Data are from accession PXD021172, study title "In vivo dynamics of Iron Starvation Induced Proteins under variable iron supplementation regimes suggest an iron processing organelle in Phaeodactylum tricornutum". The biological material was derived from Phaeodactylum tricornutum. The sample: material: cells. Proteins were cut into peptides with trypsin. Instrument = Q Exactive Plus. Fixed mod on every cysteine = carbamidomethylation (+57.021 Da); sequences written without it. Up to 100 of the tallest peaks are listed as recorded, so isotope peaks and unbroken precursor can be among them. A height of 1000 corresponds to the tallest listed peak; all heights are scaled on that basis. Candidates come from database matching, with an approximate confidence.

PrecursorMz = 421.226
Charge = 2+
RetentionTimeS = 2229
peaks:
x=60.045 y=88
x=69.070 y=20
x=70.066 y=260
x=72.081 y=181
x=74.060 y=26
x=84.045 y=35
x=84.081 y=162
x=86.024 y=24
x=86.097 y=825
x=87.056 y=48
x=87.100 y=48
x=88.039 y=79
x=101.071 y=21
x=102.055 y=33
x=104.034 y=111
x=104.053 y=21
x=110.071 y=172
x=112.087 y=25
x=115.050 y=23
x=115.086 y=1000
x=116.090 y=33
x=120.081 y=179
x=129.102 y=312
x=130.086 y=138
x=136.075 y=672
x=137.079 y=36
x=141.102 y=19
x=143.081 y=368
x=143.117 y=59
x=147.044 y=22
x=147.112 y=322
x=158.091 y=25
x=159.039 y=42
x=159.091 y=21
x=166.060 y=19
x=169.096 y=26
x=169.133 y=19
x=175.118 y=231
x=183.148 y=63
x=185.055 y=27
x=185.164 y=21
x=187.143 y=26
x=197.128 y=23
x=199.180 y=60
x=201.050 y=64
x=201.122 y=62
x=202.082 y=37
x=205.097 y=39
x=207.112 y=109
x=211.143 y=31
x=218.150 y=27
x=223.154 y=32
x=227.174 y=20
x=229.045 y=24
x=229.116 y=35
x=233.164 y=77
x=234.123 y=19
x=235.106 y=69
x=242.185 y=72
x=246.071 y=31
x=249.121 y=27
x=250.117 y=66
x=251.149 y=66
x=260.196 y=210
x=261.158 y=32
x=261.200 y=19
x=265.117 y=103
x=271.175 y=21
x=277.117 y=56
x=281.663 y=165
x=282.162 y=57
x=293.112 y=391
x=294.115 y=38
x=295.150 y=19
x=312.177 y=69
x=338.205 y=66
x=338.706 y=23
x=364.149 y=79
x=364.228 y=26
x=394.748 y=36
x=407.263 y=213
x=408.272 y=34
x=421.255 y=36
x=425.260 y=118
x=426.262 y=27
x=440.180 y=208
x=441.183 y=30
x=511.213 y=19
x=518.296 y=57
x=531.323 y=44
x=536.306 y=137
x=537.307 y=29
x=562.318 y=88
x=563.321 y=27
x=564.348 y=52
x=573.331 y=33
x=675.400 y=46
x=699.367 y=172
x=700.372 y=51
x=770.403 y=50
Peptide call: AAYEFLK
Estimated probability: 99%
Elemental formula: C41H60N8O11; Monoisotopic mass: 840.4382 Da; Explained intensity: 66%; Bonds covered: 6 of 6; Protein: Dienelactone hydrolase domain-containing protein (PTTT1_LOCUS6257, A0A8J9TEI9); Species: Phaeodactylum tricornutum; Stretches of unproven order: none
Peak labels: 84.045 (Imm-E-H2O), 84.081 (Imm-K-NH3), 86.097 (Imm-L/I), 87.100 (Imm-L/I isotope), 102.055 (Imm-E), 115.086 (a2), 116.090 (a2 isotope), 120.081 (Imm-F), 129.102 (y1-H2O), 130.086 (y1-NH3), 136.075 (Imm-Y), 137.079 (Imm-Y isotope), 143.081 (b2), 147.112 (y1), 207.112 (internal AY-CO), 233.164 (internal FL-CO), 235.106 (internal AY), 242.185 (y2-H2O), 249.121 (internal EF-CO), 260.196 (y2), 261.158 (internal FL), 261.200 (y2 isotope), 265.117 (internal YE-CO), 277.117 (internal EF), 293.112 (internal YE), 294.115 (internal YE isotope), 364.149 (internal AYE), 407.263 (y3), 440.180 (internal YEF), 441.183 (internal YEF isotope), 511.213 (internal AYEF), 518.296 (y4-H2O), 536.306 (y4), 537.307 (y4 isotope), 699.367 (y5), 700.372 (y5 isotope), 770.403 (y6)